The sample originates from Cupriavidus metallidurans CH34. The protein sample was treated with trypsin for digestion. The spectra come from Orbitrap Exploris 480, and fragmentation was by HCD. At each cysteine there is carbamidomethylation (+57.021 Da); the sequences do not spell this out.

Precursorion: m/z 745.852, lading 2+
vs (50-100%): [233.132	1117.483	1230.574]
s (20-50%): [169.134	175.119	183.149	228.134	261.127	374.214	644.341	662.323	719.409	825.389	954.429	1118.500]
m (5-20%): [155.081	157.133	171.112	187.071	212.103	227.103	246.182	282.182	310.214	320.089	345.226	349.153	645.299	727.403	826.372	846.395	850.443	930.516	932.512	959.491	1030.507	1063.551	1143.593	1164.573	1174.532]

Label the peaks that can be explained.
175.119 y1 | 233.132 a2 | 261.127 b2 | 310.214 b3-64 | 374.214 b3 | 645.299 y5-17 | 662.323 y5 | 825.389 y6 | 954.429 y7 | 1117.483 y8 | 1230.574 y9

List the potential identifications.
M(ox)ILYEYPFNER, probability 99%

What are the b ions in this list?
b2 and b3.